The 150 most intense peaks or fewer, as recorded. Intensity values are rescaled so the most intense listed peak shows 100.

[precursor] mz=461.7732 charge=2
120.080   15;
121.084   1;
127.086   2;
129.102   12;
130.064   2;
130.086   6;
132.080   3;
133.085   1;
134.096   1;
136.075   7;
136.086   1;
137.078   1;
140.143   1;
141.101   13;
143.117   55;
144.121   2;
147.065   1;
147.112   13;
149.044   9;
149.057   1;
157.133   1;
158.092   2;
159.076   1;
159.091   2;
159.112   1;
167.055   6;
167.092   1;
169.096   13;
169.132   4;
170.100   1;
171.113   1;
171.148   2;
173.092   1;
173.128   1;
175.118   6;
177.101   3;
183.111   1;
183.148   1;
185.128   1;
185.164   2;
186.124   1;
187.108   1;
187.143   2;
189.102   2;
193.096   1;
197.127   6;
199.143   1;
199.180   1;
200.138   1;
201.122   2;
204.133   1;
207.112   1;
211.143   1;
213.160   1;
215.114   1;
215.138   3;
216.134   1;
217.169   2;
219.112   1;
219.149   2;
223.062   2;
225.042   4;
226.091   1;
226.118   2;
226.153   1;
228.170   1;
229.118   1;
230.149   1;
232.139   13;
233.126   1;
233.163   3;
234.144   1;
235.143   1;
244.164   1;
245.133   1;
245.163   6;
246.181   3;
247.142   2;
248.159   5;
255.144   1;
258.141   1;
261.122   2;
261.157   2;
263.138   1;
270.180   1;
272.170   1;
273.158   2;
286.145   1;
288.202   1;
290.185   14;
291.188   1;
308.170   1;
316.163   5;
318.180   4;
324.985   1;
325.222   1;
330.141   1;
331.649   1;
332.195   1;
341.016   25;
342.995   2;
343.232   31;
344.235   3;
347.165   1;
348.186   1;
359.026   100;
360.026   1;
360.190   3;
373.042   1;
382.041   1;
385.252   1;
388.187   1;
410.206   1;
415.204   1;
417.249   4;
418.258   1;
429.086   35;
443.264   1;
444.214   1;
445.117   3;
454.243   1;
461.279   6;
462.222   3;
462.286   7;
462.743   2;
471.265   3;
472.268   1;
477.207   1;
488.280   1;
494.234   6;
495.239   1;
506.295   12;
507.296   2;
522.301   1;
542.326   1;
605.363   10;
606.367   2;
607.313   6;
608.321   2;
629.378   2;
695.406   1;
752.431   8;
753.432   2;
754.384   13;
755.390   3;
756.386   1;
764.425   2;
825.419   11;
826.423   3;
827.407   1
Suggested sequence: [Carbamidomethyl]-LFVYPVK [highly likely]
Modifications: carbamidomethylation on the N-terminus
Calculated monoisotopic mass: 921.5324 Da
Bond coverage: 6 of 6
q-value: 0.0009
Measured neutral mass: 921.532 Da
Order taken from the database: none
Peaks accounted for: [(120.080, "imm(F)"), (121.084, "imm(F) 13C"), (129.102, "y1-H2O+"), (130.086, "y1-NH3+"), (136.075, "imm(Y)"), (137.078, "imm(Y) 13C"), (143.117, "a1+"), (144.121, "a1+ 13C"), (147.112, "y1+"), (171.113, "b1+"), (228.170, "y2-H2O+"), (246.181, "y2+"), (290.185, "a2+"), (291.188, "a2+ 13C"), (318.180, "b2+"), (325.222, "y3-H2O+"), (343.232, "y3+"), (344.235, "y3+ 13C"), (360.190, "int. VYP"), (410.206, "int. FVY"), (417.249, "b3+"), (506.295, "y4+"), (507.296, "y4+ 13C"), (605.363, "y5+"), (606.367, "y5+ 13C"), (752.431, "y6+"), (753.432, "y6+ 13C")]

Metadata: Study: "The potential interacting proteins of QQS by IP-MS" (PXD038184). This one is from Arabidopsis thaliana. Recorded for this sample: material: anthers; time: flower stage 12-15; extract: immunoprecipitate. The peptides result from digestion with trypsin. These are HCD spectra acquired on LTQ.